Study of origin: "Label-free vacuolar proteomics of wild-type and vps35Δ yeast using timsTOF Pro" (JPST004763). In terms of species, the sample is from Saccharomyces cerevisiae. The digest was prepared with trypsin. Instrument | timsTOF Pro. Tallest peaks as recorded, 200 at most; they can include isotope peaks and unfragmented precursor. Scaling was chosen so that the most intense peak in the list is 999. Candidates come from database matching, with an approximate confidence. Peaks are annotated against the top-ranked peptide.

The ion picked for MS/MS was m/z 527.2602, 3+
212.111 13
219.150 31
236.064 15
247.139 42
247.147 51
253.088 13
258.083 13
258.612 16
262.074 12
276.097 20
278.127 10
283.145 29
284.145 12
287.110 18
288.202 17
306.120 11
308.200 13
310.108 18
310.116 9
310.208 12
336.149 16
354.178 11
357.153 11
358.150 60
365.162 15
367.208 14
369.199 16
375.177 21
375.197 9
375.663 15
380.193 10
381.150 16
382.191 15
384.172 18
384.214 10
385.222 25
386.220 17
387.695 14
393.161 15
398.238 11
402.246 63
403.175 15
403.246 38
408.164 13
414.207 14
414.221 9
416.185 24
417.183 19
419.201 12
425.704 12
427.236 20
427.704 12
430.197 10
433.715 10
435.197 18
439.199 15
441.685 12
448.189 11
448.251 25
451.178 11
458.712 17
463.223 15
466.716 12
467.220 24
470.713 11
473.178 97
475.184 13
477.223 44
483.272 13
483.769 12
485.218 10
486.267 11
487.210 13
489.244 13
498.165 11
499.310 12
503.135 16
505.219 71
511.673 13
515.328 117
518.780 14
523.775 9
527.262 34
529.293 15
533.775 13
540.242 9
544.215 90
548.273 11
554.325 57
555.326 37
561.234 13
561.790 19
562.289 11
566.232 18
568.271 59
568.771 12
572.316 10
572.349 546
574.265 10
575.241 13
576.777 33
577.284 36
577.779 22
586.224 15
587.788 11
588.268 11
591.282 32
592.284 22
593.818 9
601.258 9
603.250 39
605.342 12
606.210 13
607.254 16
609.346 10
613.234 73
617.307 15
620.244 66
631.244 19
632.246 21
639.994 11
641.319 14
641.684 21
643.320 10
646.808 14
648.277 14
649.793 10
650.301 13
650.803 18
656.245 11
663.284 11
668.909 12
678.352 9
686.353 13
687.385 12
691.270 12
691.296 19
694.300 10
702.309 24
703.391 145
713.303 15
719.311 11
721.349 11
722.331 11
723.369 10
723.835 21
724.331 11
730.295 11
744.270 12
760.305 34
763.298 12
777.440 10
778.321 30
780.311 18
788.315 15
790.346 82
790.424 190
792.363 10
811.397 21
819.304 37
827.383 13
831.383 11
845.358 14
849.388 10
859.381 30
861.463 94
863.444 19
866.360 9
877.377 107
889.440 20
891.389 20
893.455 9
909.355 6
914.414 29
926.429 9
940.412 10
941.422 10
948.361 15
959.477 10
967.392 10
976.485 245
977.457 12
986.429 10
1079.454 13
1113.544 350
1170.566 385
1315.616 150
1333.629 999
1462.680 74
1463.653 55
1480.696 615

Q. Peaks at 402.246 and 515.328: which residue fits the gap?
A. The separation is 113.082, consistent with leucine or isoleucine (L/I) at residue mass 113.084.

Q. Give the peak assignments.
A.
1333.629: y12
1480.696: y13
572.349: y5
1170.566: y11
1113.544: y10
976.485: y9
790.424: y7
1315.616: y12-18
703.391: y6
515.328: y4
877.377: b8
473.178: int YGHD
861.463: y8
790.346: b7
1462.680: y13-18
505.219: int FYGH
402.246: y3
358.150: int YGH
247.147: b2
527.262: parent^3
576.777: y11-18^2
219.150: a2
385.222: y3-17
288.202: y2
381.150: int GHDA
439.199: b8^2
398.238: int GLNL
719.311: b6
548.273: y10-18^2
849.388: a8
310.116: int GHD

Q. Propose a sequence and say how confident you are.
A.
  VFYGHDASMGLNLR (prob. 99%)

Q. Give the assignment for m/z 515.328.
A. Assignment for m/z 515.328: y4, i.e. the last 4 residues (LNLR), charge 1+.

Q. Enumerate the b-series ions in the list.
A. b2, b6, b7 and b8.

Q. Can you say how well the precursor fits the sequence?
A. The calculated m/z comes out at 527.2610, for an error of -1.6 ppm.